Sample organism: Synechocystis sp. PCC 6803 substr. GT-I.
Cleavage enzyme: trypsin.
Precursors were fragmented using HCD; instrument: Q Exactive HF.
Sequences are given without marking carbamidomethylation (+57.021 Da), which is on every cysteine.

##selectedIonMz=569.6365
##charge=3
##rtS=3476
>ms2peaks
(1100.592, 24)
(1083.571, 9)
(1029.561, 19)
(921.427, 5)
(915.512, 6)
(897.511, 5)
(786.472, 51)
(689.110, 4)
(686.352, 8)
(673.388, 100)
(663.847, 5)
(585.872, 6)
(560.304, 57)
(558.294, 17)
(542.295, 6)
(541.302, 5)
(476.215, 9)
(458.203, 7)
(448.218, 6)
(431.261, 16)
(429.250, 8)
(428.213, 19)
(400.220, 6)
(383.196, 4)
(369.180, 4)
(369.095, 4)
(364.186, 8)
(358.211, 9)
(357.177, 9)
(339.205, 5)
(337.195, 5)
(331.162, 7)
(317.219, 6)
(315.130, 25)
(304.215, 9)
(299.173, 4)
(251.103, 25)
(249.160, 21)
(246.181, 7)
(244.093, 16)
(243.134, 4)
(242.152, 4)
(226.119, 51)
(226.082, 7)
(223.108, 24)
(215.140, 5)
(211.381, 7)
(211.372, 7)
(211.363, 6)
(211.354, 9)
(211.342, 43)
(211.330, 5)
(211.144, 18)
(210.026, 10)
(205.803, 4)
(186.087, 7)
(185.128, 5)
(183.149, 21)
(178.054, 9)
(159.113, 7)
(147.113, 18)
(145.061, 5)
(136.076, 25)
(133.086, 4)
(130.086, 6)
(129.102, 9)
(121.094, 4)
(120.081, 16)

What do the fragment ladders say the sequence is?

At charge 3+, a precursor m/z of 569.6365 gives a neutral mass of 1705.888 Da.

y series, reading in from the C-terminus, initial value water plus a proton (19.018):
y1 147.113: +128.095 = K
y2 246.181: +99.068 = V
y3 317.219: +71.038 = A
y4 431.261: +114.042 = N
y5 560.304: +129.043 = E
y6 673.388: +113.084 = L/I
y7 786.472: +113.084 = L/I
y8 915.512: +129.040 = E
y9 1029.561: +114.049 = N
y10 1100.592: +71.031 = A
Subtract the last y ion from the whole peptide (MH+): 606.30 = a gap (residues unknown)

b ladder (N-terminus first), start = proton (1.007):
b2 145.061: +144.054 = a gap that could be G + S
b4 331.162: +186.101 = a gap that could be S + V
b? 921.427: +590.265 = a gap (residues unknown)

Between the cleavages of b 331.162 and y 1100.592, by the precursor mass: 276.15 = a gap that could be L/I + Y

Together the steps give [144.054 Da][186.101 Da][276.15 Da]ANELLENAVK, with each open stretch written as its mass. Leu and Ile weigh the same, so both are written L.

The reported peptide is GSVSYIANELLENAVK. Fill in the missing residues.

- GS: calculated 144.053, observed 144.054
- VS: calculated 186.100, observed 186.101
- YI: calculated 276.147, observed 276.15
Calculated mass 1705.889 Da; observed 1705.888 Da.

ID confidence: almost certain, 99%
Peaks accounted for: 673.39 (y6), 560.30 (y5), 786.47 (y7), 226.12 (b3-H2O), 251.10 (int SY), 136.08 (immonium Y), 315.13 (int ANE), 1100.59 (y10), 223.11 (int SY-CO), 428.21 (int IANE), 1029.56 (y9), 147.11 (y1), 431.26 (y4), 244.09 (int NE), 129.10 (y1-H2O), 476.22 (b5-H2O), 1083.57 (y10-NH3), 357.18 (int NEL), 364.19 (int SYI), 186.09 (int AN), 159.11 (y3^2+), 331.16 (b4), 226.08 (int NE-H2O), 246.18 (y2), 542.30 (y5-H2O), 317.22 (y3), 915.51 (y8), 130.09 (y1-NH3), 921.43 (b9), 215.14 (int EL-CO), 185.13 (int IA), 897.51 (y8-H2O), 337.20 (y6^2+), 145.06 (b2), 299.17 (int IAN), 243.13 (int EL)